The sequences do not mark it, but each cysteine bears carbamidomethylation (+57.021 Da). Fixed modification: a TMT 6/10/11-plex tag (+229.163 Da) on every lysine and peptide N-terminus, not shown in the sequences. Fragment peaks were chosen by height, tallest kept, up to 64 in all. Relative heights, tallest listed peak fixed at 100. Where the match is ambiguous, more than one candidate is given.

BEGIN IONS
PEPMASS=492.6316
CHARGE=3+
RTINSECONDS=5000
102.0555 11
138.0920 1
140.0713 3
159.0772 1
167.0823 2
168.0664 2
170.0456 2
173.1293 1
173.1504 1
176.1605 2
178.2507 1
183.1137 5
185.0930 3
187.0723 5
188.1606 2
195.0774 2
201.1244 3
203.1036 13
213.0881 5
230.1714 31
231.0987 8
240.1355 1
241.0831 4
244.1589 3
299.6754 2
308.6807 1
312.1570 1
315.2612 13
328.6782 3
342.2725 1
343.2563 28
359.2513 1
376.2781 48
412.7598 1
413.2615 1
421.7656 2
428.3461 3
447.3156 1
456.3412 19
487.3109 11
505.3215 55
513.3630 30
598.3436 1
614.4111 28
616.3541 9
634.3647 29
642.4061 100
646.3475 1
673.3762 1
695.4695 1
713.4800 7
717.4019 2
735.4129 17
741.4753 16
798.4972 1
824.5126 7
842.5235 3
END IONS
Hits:
* IIGEVTEEK - 99%
Elemental formula: C60[13C]8H116N12[15N]2O21
Theoretical neutral mass: 1474.8649 Da
Cleavages seen: 8 of 8
From protein: GMP synthase [glutamine-hydrolyzing] (guaA, B8FNW7)
Position in protein: 397-405
Measured neutral mass: 1474.873 Da
Order taken from the database: none
Marked peaks:
mz,ion
102.0555,Imm-E
159.0772,internal GE-CO
173.1293,internal VT-CO
183.1137,internal VT-H2O
187.0723,internal GE
201.1244,internal VT
203.1036,internal TE-CO
213.0881,internal TE-H2O
230.1714,whole tag
231.0987,internal TE
244.1589,y2-H2O++
308.6807,y3-H2O++
315.2612,a1
343.2563,b1
359.2513,y1-NH3
376.2781,y1
428.3461,a2
456.3412,b2
487.3109,y2-H2O
505.3215,y2
513.3630,b3
614.4111,a4
616.3541,y3-H2O
634.3647,y3
642.4061,b4
713.4800,a5
717.4019,y4-H2O
735.4129,y4
741.4753,b5
824.5126,b6-H2O
842.5235,b6

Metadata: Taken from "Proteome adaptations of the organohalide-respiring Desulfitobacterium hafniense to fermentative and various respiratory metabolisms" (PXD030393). The sample comes from Desulfitobacterium hafniense DCB-2. Sample conditions: strain: DCB-2; material: cells; extract: OFF-Gel peptide fraction; fraction: 01. The enzyme used for digestion was trypsin. The peptide ions were fragmented by HCD; the mass spectrometer was Orbitrap Fusion Lumos.